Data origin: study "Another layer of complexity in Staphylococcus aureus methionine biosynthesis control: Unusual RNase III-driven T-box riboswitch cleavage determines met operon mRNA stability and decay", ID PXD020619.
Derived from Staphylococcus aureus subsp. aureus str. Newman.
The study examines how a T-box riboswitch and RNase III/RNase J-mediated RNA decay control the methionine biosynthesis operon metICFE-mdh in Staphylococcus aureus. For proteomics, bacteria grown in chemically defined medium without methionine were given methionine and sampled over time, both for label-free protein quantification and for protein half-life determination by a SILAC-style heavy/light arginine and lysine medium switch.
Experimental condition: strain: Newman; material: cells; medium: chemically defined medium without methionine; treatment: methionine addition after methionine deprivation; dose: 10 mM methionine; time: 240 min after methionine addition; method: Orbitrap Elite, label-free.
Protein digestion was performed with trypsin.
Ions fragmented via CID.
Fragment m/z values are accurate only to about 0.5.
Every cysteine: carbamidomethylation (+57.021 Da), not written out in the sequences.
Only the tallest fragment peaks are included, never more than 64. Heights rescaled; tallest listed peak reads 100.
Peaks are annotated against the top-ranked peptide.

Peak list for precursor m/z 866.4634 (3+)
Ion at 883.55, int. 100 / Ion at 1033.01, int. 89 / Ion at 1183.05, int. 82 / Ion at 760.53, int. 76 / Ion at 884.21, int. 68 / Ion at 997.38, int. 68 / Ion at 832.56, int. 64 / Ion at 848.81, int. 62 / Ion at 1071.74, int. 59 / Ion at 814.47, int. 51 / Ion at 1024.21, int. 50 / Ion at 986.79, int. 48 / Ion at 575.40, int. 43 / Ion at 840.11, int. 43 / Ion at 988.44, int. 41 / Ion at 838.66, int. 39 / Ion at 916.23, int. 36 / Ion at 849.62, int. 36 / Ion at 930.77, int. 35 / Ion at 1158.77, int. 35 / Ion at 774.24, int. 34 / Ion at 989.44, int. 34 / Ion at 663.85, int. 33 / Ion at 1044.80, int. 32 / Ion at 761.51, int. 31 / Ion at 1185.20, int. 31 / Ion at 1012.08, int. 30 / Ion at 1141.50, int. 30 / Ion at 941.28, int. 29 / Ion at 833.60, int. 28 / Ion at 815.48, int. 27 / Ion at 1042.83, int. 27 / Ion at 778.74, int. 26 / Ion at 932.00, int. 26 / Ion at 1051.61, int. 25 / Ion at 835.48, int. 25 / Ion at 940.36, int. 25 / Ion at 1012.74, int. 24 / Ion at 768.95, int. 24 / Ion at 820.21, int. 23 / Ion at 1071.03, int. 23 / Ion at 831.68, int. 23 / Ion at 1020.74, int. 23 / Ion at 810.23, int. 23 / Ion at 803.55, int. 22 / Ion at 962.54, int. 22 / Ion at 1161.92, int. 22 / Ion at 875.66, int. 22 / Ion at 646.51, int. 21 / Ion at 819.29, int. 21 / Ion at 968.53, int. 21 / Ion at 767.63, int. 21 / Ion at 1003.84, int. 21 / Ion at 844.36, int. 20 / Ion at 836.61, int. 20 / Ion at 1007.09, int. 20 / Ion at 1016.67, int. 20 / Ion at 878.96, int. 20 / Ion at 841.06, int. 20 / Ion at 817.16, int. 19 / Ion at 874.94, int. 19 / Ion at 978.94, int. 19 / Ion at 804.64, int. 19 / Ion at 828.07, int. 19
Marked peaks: 575.40 y5, 646.51 y6, 663.85 b14 2+, 760.53 y7, 761.51 y7 isotope, 778.74 y15 2+, 832.56 b9, 833.60 b9 isotope, 883.55 y17 2+, 930.77 y9, 940.36 y18 2+, 997.38 y20 2+, 1012.08 b21 2+, 1033.01 y21 2+, 1042.83 b11, 1044.80 y10, 1158.77 y11, 1183.05 b24 2+
Call: FEASVAGGIPIVNAINNGLNANNISK (almost certain)
PTMs: none; Monoisotopic mass: 2596.3609 Da; Precursor mass error: +2.9 ppm; Share of listed intensity explained: 39%; Bond coverage: 13 of 25; From protein: Homoserine dehydrogenase (metL, A0A0H3K8E1); Order not fixed by the main ion series: F1-V5, P10-I11, V12-A14, G18-L19, N22-I24, S25-K26